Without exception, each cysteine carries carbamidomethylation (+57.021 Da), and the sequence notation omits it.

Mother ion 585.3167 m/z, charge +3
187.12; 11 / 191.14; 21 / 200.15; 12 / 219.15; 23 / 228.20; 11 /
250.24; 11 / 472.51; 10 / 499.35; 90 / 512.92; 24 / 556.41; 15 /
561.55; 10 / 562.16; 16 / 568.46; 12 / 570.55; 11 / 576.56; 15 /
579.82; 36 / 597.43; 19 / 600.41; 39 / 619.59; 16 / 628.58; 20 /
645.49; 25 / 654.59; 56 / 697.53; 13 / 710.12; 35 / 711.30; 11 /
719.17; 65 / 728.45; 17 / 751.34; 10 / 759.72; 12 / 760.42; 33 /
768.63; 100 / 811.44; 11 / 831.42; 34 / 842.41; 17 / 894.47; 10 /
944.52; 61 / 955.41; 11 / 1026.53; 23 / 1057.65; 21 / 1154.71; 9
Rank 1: AFVEHLNTNKTPLNR, probability 0.99
Mods: none; Bonds covered: 8 of 14; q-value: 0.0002; Precursor neutral mass: 1752.928 Da
Assignments: a2 = 191.14 | b2 = 219.15 | y4++ = 250.24 | y8++ = 472.51 | y4 = 499.35 | y13+++ = 512.92 | y5 = 600.41 | b11-H2O++ = 619.59 | b11++ = 628.58 | y11-H2O++ = 645.49 | y11++ = 654.59 | b6 = 697.53 | y12-H2O++ = 710.12 | y12++ = 719.17 | y6 = 728.45 | y13++ = 768.63 | b7 = 811.44 | y7 or y14++ = 842.41 | b8-H2O = 894.47 | b9 = 1026.53 | y9 = 1057.65 | b10 = 1154.71

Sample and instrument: The proteins were cleaved with trypsin. MS used: Orbitrap Fusion Lumos. Low-resolution MS/MS; allow 0.5 m/z on fragment masses.